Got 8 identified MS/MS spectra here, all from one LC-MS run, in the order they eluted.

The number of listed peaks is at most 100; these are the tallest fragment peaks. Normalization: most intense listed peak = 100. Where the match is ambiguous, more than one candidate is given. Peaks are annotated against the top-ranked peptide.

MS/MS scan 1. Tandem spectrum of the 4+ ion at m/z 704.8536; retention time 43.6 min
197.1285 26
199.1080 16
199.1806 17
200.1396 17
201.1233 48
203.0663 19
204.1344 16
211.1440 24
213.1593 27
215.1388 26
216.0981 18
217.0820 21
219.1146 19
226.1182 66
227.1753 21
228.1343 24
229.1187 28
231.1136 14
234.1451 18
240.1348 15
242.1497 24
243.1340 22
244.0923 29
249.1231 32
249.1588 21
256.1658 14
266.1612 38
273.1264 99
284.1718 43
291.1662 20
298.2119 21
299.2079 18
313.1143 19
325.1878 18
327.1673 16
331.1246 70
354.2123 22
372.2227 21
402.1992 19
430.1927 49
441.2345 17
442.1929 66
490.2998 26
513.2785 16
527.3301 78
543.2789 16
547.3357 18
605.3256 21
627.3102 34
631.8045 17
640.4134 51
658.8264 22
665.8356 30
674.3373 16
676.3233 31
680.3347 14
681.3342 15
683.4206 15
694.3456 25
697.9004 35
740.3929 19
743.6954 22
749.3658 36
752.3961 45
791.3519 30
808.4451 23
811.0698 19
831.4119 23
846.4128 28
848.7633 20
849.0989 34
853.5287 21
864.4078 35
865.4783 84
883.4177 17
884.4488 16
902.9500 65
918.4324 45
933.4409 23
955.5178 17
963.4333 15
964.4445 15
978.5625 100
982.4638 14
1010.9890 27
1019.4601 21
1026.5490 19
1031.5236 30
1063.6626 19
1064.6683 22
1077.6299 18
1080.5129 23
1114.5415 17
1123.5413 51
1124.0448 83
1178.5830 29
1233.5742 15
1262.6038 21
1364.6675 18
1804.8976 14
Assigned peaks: 266.1612 [y2-H2O], 273.1264 [b2], 284.1718 [y2], 299.2079 [internal LGK], 327.1673 [internal PQT], 354.2123 [internal KPQ], 441.2345 [internal PTLE], 442.1929 [internal PQTD], 627.3102 [internal PTLEW], 694.3456 [y5], 749.3658 [y18^3], 811.0698 [y20^3], 831.4119 [y6], 848.7633 [y21^3], 849.0989 [y21^3+i], 884.4488 [b15-H2O^2], 902.9500 [y14^2], 918.4324 [y7], 1010.9890 [y16^2], 1031.5236 [y8], 1114.5415 [y18-H2O^2], 1123.5413 [y18^2], 1124.0448 [y18^2+i], 1178.5830 [y9], 1364.6675 [y10], 1804.8976 [y14]
Candidates:
* [Acetyl]-MVLGKPQTDPTLEWFLSHC[Carbamidomethyl]HIHK, 0.99
Calculated monoisotopic mass: 2815.3938 Da | From protein: Cyclic AMP receptor protein (crp, B6EML7)

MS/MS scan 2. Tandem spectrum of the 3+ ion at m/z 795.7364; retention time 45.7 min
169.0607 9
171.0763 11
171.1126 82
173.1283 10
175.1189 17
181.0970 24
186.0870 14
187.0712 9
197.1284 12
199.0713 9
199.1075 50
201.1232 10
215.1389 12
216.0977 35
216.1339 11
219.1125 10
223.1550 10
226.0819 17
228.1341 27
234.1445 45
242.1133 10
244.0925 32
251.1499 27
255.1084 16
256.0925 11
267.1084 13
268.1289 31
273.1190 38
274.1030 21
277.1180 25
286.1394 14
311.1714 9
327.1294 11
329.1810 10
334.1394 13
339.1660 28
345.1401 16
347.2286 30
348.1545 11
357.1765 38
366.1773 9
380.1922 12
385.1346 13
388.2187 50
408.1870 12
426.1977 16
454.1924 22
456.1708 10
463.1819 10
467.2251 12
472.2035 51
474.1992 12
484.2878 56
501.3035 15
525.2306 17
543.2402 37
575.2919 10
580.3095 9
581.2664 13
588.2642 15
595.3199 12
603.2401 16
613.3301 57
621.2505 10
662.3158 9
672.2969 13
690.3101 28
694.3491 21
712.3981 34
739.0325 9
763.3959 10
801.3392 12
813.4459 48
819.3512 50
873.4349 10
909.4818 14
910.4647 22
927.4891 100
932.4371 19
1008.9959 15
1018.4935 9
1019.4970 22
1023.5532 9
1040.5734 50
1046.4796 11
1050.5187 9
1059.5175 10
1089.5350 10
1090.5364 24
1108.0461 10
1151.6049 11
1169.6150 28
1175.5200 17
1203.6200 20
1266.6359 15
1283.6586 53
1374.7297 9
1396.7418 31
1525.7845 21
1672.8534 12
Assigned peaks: 171.1126 [b2], 216.1339 [y2-H2O], 234.1445 [y2], 256.0925 [internal SAD-H2O], 268.1289 [internal PTS-H2O], 274.1030 [internal SAD], 286.1394 [internal PTS], 311.1714 [internal LNT-H2O], 329.1810 [internal LNT], 334.1394 [internal DAF], 339.1660 [internal ELN-H2O], 345.1401 [internal SADA], 347.2286 [y3], 348.1545 [internal AFE], 357.1765 [internal ELN], 366.1773 [internal VEH], 380.1922 [internal EHL], 463.1819 [internal DAFE], 467.2251 [internal TVEH], 472.2035 [internal PTSAD], 484.2878 [y4], 543.2402 [internal PTSADA], 595.3199 [y5-H2O], 613.3301 [y5], 712.3981 [y6], 739.0325 [y20^3], 763.3959 [y13^2], 813.4459 [y7], 909.4818 [y8-H2O], 910.4647 [y8-NH3], 927.4891 [y8], 1008.9959 [y18^2], 1023.5532 [y9-NH3], 1040.5734 [y9], 1050.5187 [y19-H2O^2], 1059.5175 [y19^2], 1108.0461 [y20^2], 1151.6049 [y10-H2O], 1169.6150 [y10], 1266.6359 [y11-NH3], 1283.6586 [y11], 1396.7418 [y12], 1525.7845 [y13], 1672.8534 [y14]
Candidates:
* GLPTSADAFELNELNTVEHLSK, 0.99
Calculated monoisotopic mass: 2384.1860 Da | From protein: Outer-membrane lipoprotein LolB (lolB, B6EHH3)
Likely co-fragmented peptide: SQGLLASQLDWVDR, charge 2, m/z 794.41; its peaks: 175.1189 [y1], 216.0977 [b2], 273.1190 [b3], 575.2919 [y4], 1018.4935 [y8], 1089.5350 [y9]

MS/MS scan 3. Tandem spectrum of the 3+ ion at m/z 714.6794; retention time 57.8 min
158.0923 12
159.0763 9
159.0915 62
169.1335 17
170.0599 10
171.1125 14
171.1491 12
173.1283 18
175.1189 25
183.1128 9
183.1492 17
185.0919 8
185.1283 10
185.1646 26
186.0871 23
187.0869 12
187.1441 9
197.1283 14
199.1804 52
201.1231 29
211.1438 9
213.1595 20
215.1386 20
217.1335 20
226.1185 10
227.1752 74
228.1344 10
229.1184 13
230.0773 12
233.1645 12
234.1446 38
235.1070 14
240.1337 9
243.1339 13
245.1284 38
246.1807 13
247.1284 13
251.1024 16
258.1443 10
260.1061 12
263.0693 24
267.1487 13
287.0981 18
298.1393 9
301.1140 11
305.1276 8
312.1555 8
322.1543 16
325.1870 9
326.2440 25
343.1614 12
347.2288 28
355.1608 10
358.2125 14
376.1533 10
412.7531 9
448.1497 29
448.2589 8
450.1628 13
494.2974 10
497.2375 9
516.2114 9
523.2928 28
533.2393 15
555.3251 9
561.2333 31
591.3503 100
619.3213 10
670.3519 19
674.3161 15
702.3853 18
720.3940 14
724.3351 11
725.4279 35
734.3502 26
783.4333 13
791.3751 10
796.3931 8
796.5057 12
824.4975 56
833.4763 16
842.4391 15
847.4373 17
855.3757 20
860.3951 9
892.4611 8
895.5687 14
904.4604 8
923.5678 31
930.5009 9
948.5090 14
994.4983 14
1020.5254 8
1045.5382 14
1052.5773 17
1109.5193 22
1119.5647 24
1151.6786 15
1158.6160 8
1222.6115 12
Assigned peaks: 158.0923 [a2], 159.0915 [imm. W], 186.0871 [b2], 234.1446 [y2], 287.0981 [internal GND], 301.1140 [b3], 343.1614 [internal NDL], 347.2288 [y3], 358.2125 [internal PFL], 376.1533 [internal DM[Oxidation]I], 448.1497 [b4], 450.1628 [internal YGND], 494.2974 [y4], 497.2375 [b5-CH4SO], 533.2393 [a5], 561.2333 [b5], 591.3503 [y5], 674.3161 [b6], 702.3853 [y6-H2O], 720.3940 [y6], 796.3931 [b7-CH4SO], 833.4763 [y7], 860.3951 [b7], 930.5009 [y8-H2O], 948.5090 [y8], 1119.5647 [y10]
Candidates:
* NADM[Oxidation]IIWYGNDLEPFLSK, 0.99
Calculated monoisotopic mass: 2141.0139 Da | From protein: High-affinity zinc uptake system protein ZnuA (znuA, B6EHW0)

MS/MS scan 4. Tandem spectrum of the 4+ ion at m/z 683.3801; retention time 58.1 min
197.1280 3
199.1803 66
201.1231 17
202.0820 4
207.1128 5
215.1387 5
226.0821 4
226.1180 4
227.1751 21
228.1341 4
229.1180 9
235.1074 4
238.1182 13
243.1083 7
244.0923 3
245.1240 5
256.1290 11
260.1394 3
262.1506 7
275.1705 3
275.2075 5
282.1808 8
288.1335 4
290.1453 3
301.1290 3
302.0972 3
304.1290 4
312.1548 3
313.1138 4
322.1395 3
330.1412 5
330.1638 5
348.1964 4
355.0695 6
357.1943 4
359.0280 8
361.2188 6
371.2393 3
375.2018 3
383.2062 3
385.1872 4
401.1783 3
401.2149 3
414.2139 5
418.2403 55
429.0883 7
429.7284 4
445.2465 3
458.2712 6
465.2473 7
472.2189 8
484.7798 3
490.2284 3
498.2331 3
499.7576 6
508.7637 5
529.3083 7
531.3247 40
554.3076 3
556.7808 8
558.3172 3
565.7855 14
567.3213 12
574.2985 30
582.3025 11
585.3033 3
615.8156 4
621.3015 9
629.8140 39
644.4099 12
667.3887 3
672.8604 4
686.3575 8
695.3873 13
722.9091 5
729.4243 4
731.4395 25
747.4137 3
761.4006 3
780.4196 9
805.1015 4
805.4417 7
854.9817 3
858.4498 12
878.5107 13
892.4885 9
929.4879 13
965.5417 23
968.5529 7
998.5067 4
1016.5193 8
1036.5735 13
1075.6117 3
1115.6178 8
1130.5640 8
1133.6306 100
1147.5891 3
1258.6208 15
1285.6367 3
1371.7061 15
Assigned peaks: 199.1803 [a2], 201.1231 [internal SI], 202.0820 [internal SN], 207.1128 [internal YA-CO], 227.1751 [b2], 235.1074 [internal YA], 238.1182 [internal PAS-H2O], 243.1083 [internal NQ], 245.1240 [y2-NH3], 256.1290 [internal PAS], 262.1506 [y2], 282.1808 [internal IPA], 301.1290 [internal YH], 304.1290 [internal YAS-H2O], 322.1395 [internal YAS], 330.1412 [internal SNQ], 361.2188 [y3], 401.1783 [internal ASNQ], 401.2149 [y4-NH3], 414.2139 [internal LYH], 418.2403 [y4], 445.2465 [internal PALY], 490.2284 [internal PASFS], 531.3247 [y5], 558.3172 [y11-H2O^2], 567.3213 [y11^2], 582.3025 [internal PALYH], 644.4099 [y6], 695.3873 [internal PALYHL], 731.4395 [y7], 878.5107 [y8], 965.5417 [y9], 1036.5735 [y10], 1115.6178 [y11-H2O], 1133.6306 [y11]
Candidates:
* LIPALYHLYASNQLPASFSILGVSR, 0.90
Calculated monoisotopic mass: 2729.4905 Da | From protein: Glucose-6-phosphate 1-dehydrogenase (zwf, B6ERV7)

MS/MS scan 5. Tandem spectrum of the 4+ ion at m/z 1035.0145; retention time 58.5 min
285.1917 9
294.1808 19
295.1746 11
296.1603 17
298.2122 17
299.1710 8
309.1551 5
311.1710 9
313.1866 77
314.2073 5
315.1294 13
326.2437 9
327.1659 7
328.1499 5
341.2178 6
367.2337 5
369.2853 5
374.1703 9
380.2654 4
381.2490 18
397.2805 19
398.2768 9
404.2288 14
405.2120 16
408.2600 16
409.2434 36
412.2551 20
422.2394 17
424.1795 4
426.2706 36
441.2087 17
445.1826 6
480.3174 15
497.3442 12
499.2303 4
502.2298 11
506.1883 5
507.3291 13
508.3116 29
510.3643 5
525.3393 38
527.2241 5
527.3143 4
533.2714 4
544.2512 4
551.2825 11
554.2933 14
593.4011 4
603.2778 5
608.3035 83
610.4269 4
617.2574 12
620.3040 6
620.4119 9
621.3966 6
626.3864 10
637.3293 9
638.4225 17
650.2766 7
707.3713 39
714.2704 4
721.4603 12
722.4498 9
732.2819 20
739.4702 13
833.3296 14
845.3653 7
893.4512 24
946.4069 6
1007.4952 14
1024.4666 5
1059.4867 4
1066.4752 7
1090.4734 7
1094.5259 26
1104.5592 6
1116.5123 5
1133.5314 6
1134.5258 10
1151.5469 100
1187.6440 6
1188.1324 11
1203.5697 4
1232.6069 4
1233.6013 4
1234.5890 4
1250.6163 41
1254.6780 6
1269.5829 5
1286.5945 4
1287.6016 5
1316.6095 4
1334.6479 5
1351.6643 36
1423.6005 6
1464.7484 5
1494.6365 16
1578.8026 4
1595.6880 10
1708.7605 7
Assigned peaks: 285.1917 [a3], 294.1808 [y2], 295.1746 [b3-H2O], 296.1603 [b3-NH3], 298.2122 [internal ALL], 299.1710 [internal ANL], 313.1866 [b3], 314.2073 [internal VIT], 315.1294 [internal GEQ], 326.2437 [internal LLV], 327.1659 [internal APGT], 328.1499 [internal TPE], 374.1703 [internal PEF], 397.2805 [internal ALLV], 398.2768 [a4], 404.2288 [y3-H2O], 405.2120 [y3-NH3], 408.2600 [b4-H2O], 409.2434 [b4-NH3], 422.2394 [y3], 426.2706 [b4], 441.2087 [internal PGTAN], 445.1826 [internal GSNW], 497.3442 [a5], 502.2298 [internal PEFQ], 506.1883 [internal FQDD], 507.3291 [b5-H2O], 508.3116 [b5-NH3], 525.3393 [b5], 533.2714 [y4-H2O], 551.2825 [y4], 554.2933 [internal PGTANL], 608.3035 [y5], 610.4269 [a6], 617.2574 [internal PEFQD], 620.4119 [b6-H2O], 621.3966 [b6-NH3], 638.4225 [b6], 707.3713 [y6], 721.4603 [b7-H2O], 722.4498 [b7-NH3], 732.2819 [internal PEFQDD], 739.4702 [b7], 893.4512 [y7], 1007.4952 [y8], 1094.5259 [y9], 1133.5314 [y31^3], 1134.5258 [y10-NH3], 1151.5469 [y10], 1232.6069 [y11-H2O], 1233.6013 [y11-H2O+i], 1250.6163 [y11], 1334.6479 [y12-NH3], 1351.6643 [y12], 1464.7484 [y13], 1578.8026 [y14]
Candidates:
* QALLVITPEFQDDIGYDKDAPGTANLTVGSNWVGEQFK, 0.90
Calculated monoisotopic mass: 4136.0379 Da | From protein: Zinc carboxypeptidase (VSAL_II0079, B6EQ65)

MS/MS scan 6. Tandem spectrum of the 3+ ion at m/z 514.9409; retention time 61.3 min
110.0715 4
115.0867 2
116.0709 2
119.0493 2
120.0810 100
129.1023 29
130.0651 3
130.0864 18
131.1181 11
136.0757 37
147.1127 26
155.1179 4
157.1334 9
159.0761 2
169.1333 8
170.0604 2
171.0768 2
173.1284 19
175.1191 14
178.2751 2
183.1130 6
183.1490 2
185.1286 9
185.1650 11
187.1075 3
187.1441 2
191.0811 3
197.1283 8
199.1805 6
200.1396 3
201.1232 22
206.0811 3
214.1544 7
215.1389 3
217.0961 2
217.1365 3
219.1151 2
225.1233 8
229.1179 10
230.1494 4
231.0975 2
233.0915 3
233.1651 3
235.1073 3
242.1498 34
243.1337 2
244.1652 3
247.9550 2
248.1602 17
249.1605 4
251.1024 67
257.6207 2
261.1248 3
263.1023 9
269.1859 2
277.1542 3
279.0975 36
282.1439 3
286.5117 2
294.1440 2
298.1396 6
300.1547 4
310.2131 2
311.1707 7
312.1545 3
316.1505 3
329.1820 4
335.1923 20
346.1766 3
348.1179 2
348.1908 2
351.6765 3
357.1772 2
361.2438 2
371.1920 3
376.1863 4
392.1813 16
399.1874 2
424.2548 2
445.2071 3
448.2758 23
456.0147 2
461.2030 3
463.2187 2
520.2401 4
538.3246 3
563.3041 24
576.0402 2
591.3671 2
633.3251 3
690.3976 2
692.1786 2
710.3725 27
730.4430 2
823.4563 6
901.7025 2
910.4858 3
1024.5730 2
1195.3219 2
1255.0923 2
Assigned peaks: 116.0709 [y2-NH3^2], 120.0810 [imm. F], 129.1023 [y1-H2O], 130.0864 [y1-NH3], 136.0757 [imm. Y], 147.1127 [y1], 173.1284 [internal LS-CO], 183.1130 [internal LS-H2O], 201.1232 [internal LS], 214.1544 [internal IQ-CO], 229.1179 [internal DL], 230.1494 [y2-H2O], 235.1073 [internal FD-CO], 242.1498 [internal IQ], 248.1602 [y2], 249.1605 [internal YI-CO], 251.1024 [a2], 263.1023 [internal FD], 277.1542 [internal YI], 279.0975 [b2], 298.1396 [internal DLS-H2O], 311.1707 [internal QLS-H2O], 316.1505 [internal DLS], 329.1820 [internal QLS], 335.1923 [y3], 348.1908 [internal SLF], 376.1863 [internal LFD], 392.1813 [b3], 448.2758 [y4], 463.2187 [internal SLFD], 520.2401 [b4], 563.3041 [y5], 633.3251 [b5], 710.3725 [y6], 823.4563 [y7], 910.4858 [y8]
Candidates:
* DYIQLSLFDLSTK, 0.99
Calculated monoisotopic mass: 1541.7977 Da | From protein: N-acetylglucosamine repressor (nagC, B6EHL4)

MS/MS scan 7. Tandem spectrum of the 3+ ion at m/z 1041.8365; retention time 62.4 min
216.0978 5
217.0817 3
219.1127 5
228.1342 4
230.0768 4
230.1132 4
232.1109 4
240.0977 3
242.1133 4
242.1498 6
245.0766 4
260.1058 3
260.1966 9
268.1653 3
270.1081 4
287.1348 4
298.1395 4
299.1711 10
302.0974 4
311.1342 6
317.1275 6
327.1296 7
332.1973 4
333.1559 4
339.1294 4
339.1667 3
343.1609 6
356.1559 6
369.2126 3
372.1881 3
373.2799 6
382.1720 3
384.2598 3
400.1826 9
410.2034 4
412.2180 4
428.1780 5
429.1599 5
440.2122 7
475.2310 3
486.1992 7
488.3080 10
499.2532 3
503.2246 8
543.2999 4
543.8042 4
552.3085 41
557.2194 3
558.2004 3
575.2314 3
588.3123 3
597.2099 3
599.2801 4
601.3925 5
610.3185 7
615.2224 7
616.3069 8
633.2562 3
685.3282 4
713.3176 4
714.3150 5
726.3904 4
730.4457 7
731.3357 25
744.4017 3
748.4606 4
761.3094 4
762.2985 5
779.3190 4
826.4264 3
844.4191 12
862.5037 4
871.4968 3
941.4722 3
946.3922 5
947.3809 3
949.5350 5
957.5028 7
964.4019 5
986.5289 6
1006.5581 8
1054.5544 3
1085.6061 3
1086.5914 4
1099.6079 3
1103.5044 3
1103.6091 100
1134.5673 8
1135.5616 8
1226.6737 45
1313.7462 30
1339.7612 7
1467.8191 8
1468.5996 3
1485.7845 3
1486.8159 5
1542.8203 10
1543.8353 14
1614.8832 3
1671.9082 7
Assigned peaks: 216.0978 [internal QS], 217.0817 [internal TD], 228.1342 [internal GIG], 230.0768 [internal GGD], 230.1132 [b2], 232.1109 [internal C[Carbamidomethyl]V-CO], 242.1133 [internal PGS], 245.0766 [internal DE], 260.1058 [internal C[Carbamidomethyl]V], 260.1966 [y2], 268.1653 [internal IPG], 270.1081 [internal GDP], 302.0974 [internal DEG], 317.1275 [internal C[Carbamidomethyl]VG], 327.1296 [internal GGDP], 333.1559 [internal FGQ], 343.1609 [internal IGGD], 356.1559 [internal PGSN], 373.2799 [y3], 428.1780 [b4-H2O], 429.1599 [b4-NH3], 488.3080 [y4], 503.2246 [internal PGSNF], 543.2999 [y10-H2O^2], 543.8042 [y10-H2O^2+i], 552.3085 [y10^2], 557.2194 [b5-H2O], 558.2004 [b5-NH3], 575.2314 [b5], 601.3925 [y5], 615.2224 [b6-NH3], 616.3069 [internal PGSNFI], 730.4457 [y6-H2O], 748.4606 [y6], 761.3094 [b7-H2O], 762.2985 [b7-NH3], 779.3190 [b7], 862.5037 [y7], 946.3922 [b9-H2O], 947.3809 [b9-NH3], 949.5350 [y8], 964.4019 [b9], 1006.5581 [y9], 1085.6061 [y10-H2O], 1086.5914 [y10-NH3], 1103.6091 [y10], 1313.7462 [y12], 1468.5996 [b14], 1485.7845 [y14], 1542.8203 [y15], 1543.8353 [y15+i]
Candidates:
* QTTDEGFGQSTC[Carbamidomethyl]VGIGGDPIPGSNFIDILK, 0.99
Calculated monoisotopic mass: 3122.4866 Da | From protein: Succinate--CoA ligase [ADP-forming] subunit alpha (sucD, B6EHV7)

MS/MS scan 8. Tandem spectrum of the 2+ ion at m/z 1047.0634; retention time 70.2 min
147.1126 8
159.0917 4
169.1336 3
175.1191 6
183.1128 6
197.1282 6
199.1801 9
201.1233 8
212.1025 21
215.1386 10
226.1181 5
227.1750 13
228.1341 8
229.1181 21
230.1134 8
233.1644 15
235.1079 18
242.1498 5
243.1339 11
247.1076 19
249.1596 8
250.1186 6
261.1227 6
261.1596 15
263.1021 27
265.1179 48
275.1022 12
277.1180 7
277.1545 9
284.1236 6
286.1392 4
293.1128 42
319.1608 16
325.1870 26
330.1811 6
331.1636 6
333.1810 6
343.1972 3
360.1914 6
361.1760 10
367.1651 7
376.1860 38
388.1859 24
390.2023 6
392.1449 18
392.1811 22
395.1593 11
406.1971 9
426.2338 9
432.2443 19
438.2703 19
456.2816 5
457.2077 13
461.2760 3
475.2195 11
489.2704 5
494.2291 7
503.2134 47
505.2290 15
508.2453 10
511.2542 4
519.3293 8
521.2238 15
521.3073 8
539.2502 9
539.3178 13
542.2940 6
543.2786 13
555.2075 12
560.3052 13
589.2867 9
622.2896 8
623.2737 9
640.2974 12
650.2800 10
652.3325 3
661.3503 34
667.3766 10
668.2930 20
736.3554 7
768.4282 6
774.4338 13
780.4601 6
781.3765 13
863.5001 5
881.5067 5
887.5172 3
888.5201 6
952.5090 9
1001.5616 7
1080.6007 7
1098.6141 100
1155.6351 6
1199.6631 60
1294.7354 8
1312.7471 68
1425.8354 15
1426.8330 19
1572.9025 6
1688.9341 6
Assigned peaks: 147.1126 [y1], 197.1282 [internal LT-H2O], 199.1801 [internal IL-CO], 201.1233 [internal LD-CO], 212.1025 [internal PN], 215.1386 [internal LT], 227.1750 [internal IL], 228.1341 [internal NL], 229.1181 [internal LD], 230.1134 [internal TQ], 233.1644 [internal FI-CO], 235.1079 [internal DF-CO], 242.1498 [internal QL], 249.1596 [internal YL-CO], 261.1596 [internal FI], 263.1021 [internal DF], 265.1179 [a2], 275.1022 [b2-H2O], 277.1545 [internal YL], 286.1392 [internal LGD], 293.1128 [b2], 319.1608 [y3], 325.1870 [internal PNL], 343.1972 [internal LTQ], 376.1860 [internal LDF], 388.1859 [b3-H2O], 392.1811 [internal YLD], 406.1971 [b3], 426.2338 [internal LTPN], 432.2443 [y4], 438.2703 [internal PNLL], 456.2816 [internal LLTQ], 489.2704 [internal LDFI], 503.2134 [b4-H2O], 521.2238 [b4], 539.2502 [internal YLDF], 539.3178 [internal PNLLT], 542.2940 [y5-H2O], 543.2786 [y5-NH3], 560.3052 [y5], 640.2974 [a5], 650.2800 [b5-H2O], 661.3503 [y6], 667.3766 [internal PNLLTQ], 668.2930 [b5], 774.4338 [y7], 781.3765 [b6], 887.5172 [y8], 1001.5616 [y9], 1080.6007 [y10-H2O], 1098.6141 [y10], 1199.6631 [y11], 1294.7354 [y12-H2O], 1312.7471 [y12], 1425.8354 [y13], 1426.8330 [y13+i], 1572.9025 [y14]
Candidates:
* EYLDFILTPNLLTQLGDK, 0.99
Calculated monoisotopic mass: 2092.1092 Da | From protein: N-acylneuraminate cytidylyltransferase (neuA, B6EHC0)

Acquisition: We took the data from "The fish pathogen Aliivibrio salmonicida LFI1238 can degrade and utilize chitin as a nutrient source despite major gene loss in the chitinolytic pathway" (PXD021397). This sample is of Aliivibrio salmonicida LFI1238 origin. Sample details: strain: LFI1238; medium: minimal medium with 1% beta-chitin as sole carbon source; time: mid-exponential phase. Digestion protease: trypsin. Instrument: Q Exactive; fragmentation: HCD.